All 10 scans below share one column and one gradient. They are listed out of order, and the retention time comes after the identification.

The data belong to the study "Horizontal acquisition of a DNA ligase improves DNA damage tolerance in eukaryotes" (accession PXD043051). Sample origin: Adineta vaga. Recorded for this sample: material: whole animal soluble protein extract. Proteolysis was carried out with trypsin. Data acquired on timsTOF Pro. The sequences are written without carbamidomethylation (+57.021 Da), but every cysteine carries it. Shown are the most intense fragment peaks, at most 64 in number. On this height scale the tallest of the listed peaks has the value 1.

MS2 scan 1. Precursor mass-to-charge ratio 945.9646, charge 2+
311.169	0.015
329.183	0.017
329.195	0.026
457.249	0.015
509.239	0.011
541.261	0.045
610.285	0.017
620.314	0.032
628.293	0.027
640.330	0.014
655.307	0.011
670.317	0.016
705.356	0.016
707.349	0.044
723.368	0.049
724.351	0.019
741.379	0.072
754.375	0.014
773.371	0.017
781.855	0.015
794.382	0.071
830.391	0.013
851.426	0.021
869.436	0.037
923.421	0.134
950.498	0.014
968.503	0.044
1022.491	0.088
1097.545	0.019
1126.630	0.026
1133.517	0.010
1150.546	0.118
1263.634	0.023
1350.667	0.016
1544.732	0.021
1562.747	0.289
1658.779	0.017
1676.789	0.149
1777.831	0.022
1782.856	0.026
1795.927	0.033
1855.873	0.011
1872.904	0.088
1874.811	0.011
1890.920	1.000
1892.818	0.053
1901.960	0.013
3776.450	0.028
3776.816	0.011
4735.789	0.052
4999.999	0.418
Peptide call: LTNPDSIQVESSYQGPR
Estimated confidence: 99%
Peak annotations: 311.169 [b3-H2O+], 329.183 [b3+], 329.195 [y3+], 457.249 [y4+], 541.261 [b5+], 610.285 [b6-H2O+], 620.314 [y5+], 628.293 [b6+], 640.330 [internal PDSIQV], 707.349 [y6+], 723.368 [b7-H2O+], 724.351 [b7-NH3+], 741.379 [b7+], 773.371 [y14-NH3++], 794.382 [y7+], 830.391 [y15-NH3++], 851.426 [b8-H2O+], 869.436 [b8+], 923.421 [y8+], 950.498 [b9-H2O+], 968.503 [b9+], 1022.491 [y9+], 1097.545 [b10+], 1133.517 [y10-NH3+], 1150.546 [y10+], 1263.634 [y11+], 1350.667 [y12+], 1544.732 [b14-H2O+], 1562.747 [b14+], 1658.779 [y15-H2O+], 1676.789 [y15+], 1777.831 [y16+], 1890.920 [parent+]
Retention time: 44.4 min

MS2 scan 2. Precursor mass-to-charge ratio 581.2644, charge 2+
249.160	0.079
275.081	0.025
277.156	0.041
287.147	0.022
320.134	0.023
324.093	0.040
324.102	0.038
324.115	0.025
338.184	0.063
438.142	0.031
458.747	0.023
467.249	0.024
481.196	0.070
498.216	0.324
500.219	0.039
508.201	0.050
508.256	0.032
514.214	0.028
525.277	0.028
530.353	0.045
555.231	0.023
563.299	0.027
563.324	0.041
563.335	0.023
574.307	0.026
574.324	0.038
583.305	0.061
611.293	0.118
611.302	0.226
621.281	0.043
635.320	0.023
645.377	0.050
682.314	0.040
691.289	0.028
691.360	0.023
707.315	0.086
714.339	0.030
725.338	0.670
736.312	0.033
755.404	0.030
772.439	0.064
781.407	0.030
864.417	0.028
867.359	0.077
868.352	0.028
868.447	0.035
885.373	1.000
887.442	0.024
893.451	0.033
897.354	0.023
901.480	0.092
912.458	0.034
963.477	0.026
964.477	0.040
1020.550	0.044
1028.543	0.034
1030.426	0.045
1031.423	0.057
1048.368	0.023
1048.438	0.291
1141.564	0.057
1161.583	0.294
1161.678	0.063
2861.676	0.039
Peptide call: LYCNICYR
Estimated confidence: 99%
Peak annotations: 249.160 [a2+], 275.081 [internal CN], 277.156 [b2+], 324.102 [internal YC], 338.184 [y2+], 438.142 [internal YCN], 498.216 [y3+], 611.293 [y4+], 725.338 [y5+], 868.352 [y6-NH3+], 885.373 [y6+], 1048.438 [y7+]
Retention time: 31.3 min

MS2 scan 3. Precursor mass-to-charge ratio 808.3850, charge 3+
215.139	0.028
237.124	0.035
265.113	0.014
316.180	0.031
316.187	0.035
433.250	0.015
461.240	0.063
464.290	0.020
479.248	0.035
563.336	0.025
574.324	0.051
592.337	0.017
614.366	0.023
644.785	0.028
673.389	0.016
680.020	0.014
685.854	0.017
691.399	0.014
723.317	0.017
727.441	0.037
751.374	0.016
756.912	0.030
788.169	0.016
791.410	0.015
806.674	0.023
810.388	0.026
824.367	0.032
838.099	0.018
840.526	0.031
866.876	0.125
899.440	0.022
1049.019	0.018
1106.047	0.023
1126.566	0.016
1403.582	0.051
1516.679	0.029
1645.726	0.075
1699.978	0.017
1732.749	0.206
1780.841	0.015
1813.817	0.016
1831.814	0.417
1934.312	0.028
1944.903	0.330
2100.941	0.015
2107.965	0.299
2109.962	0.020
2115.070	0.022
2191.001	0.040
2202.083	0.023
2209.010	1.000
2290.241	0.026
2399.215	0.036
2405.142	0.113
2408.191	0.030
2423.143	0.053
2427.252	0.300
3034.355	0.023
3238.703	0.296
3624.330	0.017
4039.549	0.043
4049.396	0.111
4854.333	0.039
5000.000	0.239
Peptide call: TITYIVSELDEMEREEFYR
Estimated confidence: 99%
Peak annotations: 215.139 [b2+], 316.187 [b3+], 461.240 [b4-H2O+], 479.248 [b4+], 574.324 [b5-H2O+], 592.337 [b5+], 644.785 [y9++], 673.389 [b6-H2O+], 691.399 [b6+], 866.876 [y13++], 899.440 [y6+], 1403.582 [y10+], 1516.679 [y11+], 1645.726 [y12+], 1732.749 [y13+], 1813.817 [y14-H2O+], 1831.814 [y14+], 1944.903 [y15+], 2107.965 [y16+], 2191.001 [y17-H2O+], 2209.010 [y17+], 2423.143 [parent+]
Retention time: 87.5 min

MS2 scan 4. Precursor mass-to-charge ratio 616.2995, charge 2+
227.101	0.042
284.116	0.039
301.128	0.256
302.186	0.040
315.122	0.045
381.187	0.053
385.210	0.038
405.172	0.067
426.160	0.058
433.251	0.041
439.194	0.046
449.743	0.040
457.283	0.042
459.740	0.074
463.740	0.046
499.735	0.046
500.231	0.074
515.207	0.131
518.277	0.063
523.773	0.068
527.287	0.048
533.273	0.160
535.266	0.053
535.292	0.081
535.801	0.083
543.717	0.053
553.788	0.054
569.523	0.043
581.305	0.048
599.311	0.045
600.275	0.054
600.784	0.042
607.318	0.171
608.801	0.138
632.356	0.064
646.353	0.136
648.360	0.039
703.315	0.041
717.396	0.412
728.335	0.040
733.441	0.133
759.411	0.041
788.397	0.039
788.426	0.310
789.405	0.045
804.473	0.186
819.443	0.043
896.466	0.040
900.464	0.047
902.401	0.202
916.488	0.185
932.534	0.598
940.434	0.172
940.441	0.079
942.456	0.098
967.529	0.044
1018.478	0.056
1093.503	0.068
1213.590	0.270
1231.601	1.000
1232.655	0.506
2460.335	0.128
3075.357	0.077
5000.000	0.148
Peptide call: EGEQAAIKDDR
Estimated confidence: 99%
Peak annotations: 405.172 [y3+], 426.160 [b4-H2O+], 449.743 [y8-H2O++], 515.207 [b5+], 533.273 [y4+], 646.353 [y5+], 717.396 [y6+], 788.426 [y7+], 916.488 [y8+], 942.456 [b9+], 1231.601 [parent+]
Retention time: 6.8 min

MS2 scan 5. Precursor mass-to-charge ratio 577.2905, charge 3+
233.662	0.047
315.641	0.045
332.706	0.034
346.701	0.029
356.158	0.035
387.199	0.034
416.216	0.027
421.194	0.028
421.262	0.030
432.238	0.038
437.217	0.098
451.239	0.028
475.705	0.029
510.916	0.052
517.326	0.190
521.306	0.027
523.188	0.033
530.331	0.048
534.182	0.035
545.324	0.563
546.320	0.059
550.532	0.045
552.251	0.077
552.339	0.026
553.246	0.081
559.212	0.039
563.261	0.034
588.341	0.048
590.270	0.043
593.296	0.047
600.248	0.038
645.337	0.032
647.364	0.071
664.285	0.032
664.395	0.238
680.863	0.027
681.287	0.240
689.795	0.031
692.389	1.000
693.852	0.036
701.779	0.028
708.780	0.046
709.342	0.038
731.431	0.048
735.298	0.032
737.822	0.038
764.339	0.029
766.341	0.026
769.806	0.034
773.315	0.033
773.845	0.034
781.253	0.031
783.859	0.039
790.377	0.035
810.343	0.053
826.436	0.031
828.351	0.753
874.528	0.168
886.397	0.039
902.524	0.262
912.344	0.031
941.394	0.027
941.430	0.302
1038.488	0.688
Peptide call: RFQLFPLFEDFDR
Estimated confidence: 90%
Peak annotations: 346.701 [b5++], 432.238 [b3+], 437.217 [y3+], 517.326 [a4+], 545.324 [b4+], 552.251 [y4+], 664.395 [a5+], 681.287 [y5+], 692.389 [b5+], 810.343 [y6-H2O+], 828.351 [y6+], 874.528 [a7+], 902.524 [b7+], 941.430 [y7+], 1038.488 [y8+]
Retention time: 89.0 min

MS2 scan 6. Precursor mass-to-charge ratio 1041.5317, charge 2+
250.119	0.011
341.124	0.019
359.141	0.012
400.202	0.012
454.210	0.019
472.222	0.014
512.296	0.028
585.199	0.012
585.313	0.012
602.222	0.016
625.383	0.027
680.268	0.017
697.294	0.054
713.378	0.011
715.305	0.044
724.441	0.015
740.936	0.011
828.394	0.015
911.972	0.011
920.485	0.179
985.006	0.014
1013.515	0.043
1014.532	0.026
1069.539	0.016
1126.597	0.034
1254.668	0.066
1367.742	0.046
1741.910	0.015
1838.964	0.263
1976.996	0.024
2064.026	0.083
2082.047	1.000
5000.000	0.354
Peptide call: NEPCTIIQICEVIHSIR
Estimated confidence: 99%
Peak annotations: 359.141 [internal PCT], 472.222 [internal PCTI], 512.296 [y4+], 585.199 [b5-NH3+], 602.222 [b5+], 625.383 [y5+], 697.294 [b6-H2O+], 715.305 [b6+], 724.441 [y6+], 828.394 [b7+], 1013.515 [y8+], 1069.539 [b9+], 1126.597 [y9+], 1254.668 [y10+], 1367.742 [y11+], 1741.910 [y14+], 1838.964 [y15+], 2082.047 [parent+]
Retention time: 78.1 min

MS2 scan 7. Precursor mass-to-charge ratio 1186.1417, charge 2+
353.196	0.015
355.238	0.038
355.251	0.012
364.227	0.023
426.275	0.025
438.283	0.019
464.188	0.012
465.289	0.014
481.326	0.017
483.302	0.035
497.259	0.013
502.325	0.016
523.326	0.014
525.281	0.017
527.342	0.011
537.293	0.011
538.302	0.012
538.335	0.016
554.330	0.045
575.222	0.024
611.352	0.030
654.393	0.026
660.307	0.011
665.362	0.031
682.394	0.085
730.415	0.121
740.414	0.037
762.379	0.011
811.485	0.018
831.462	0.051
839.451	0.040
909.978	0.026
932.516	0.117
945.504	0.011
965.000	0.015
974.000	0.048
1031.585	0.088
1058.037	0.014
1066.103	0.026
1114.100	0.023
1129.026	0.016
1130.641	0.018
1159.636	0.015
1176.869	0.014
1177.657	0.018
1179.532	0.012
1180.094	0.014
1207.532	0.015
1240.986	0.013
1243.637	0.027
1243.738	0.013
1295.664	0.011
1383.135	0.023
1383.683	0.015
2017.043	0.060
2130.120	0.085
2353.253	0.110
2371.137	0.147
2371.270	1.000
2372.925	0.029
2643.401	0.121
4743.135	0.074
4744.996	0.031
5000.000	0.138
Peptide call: QILAGAGAGTCQIVVTTPMELLK
Estimated confidence: 98%
Peak annotations: 355.238 [b3+], 426.275 [b4+], 465.289 [b5-H2O+], 502.325 [y4+], 537.293 [b6-NH3+], 554.330 [b6+], 611.352 [b7+], 654.393 [a8+], 665.362 [b8-NH3+], 682.394 [b8+], 730.415 [y6+], 831.462 [y7+], 932.516 [y8+], 965.000 [y19-NH3++], 1031.585 [y9+], 1130.641 [y10+], 1243.738 [y11+], 2017.043 [y20+], 2130.120 [y21+], 2371.270 [parent+]
Retention time: 85.0 min

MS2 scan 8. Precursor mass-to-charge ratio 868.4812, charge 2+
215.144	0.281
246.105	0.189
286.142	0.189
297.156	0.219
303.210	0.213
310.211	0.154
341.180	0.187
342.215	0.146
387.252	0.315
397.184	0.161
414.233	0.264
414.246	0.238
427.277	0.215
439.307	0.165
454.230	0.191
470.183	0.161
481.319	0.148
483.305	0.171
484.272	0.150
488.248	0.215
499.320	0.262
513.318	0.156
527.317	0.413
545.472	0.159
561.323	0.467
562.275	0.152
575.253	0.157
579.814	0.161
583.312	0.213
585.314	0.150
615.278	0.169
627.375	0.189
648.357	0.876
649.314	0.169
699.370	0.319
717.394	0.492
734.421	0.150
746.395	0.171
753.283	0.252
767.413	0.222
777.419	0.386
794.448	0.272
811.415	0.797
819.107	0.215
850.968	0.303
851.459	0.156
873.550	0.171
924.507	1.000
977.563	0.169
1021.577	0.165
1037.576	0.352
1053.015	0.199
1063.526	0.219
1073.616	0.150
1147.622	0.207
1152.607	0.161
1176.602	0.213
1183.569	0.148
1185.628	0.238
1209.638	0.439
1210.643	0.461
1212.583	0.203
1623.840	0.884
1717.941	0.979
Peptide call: IATQLGDILYSIAETK
Estimated confidence: 99%
Peak annotations: 414.233 [b4+], 499.320 [a5+], 527.317 [b5+], 561.323 [y5+], 648.357 [y6+], 699.370 [b7+], 767.413 [y14-H2O++], 794.448 [b8-H2O+], 811.415 [y7+], 924.507 [y8+], 1037.576 [y9+], 1152.607 [y10+], 1209.638 [y11+], 1210.643 [y11+ isotope]
Retention time: 88.0 min

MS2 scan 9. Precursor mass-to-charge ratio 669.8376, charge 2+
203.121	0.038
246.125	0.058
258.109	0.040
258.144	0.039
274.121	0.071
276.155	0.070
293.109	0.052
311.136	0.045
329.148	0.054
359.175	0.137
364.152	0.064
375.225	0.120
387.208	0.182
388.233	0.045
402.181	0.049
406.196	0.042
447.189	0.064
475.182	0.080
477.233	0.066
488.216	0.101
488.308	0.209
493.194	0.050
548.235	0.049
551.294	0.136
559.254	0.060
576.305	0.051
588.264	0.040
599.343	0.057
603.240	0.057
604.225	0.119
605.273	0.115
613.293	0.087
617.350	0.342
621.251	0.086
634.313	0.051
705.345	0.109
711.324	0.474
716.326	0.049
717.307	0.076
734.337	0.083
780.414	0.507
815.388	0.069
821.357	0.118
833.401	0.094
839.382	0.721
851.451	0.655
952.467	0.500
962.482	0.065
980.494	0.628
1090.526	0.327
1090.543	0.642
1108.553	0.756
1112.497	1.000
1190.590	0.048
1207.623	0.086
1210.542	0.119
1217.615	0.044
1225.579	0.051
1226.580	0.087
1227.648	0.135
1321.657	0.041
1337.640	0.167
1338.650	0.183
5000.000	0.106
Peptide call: MVQEAYELVEK
Estimated confidence: 99%
Peak annotations: 203.121 [a2+], 258.109 [internal QE], 258.144 [y2-H2O+], 276.155 [y2+], 311.136 [internal QEA-H2O], 329.148 [internal QEA], 359.175 [b3+], 364.152 [internal EAY], 375.225 [y3+], 406.196 [internal YEL], 477.233 [internal AYEL], 488.216 [b4+], 488.308 [y4+], 493.194 [internal EAYE], 559.254 [b5+], 599.343 [y5-H2O+], 617.350 [y5+], 780.414 [y6+], 851.451 [y7+], 962.482 [y8-H2O+], 980.494 [y8+], 1090.543 [y9-H2O+], 1108.553 [y9+], 1190.590 [y10-NH3+], 1207.623 [y10+]
Retention time: 45.5 min

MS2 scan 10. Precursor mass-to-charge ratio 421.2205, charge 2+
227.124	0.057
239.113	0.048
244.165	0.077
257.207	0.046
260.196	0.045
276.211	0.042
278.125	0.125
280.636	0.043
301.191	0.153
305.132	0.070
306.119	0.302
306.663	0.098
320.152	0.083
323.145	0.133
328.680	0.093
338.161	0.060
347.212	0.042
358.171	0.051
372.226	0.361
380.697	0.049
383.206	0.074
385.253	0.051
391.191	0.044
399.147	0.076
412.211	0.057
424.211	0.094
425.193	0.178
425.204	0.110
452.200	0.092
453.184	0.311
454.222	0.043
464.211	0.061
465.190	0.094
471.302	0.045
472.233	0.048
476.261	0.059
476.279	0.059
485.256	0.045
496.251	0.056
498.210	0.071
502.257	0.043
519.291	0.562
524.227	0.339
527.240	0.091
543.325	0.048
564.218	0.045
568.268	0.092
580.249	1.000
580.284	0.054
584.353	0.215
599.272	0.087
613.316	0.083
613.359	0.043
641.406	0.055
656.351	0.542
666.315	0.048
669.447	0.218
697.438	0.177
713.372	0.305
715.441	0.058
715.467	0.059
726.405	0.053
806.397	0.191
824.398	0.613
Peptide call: QGHFAGPK
Estimated confidence: 99%
Peak annotations: 244.165 [y2+], 301.191 [y3+], 305.132 [b3-H2O+], 306.119 [b3-NH3+], 323.145 [b3+], 328.680 [y6++], 372.226 [y4+], 412.211 [parent-H2O++], 452.200 [b4-H2O+], 453.184 [b4-NH3+], 502.257 [y5-NH3+], 519.291 [y5+], 524.227 [b5-NH3+], 656.351 [y6+], 713.372 [y7+]
Retention time: 2.1 min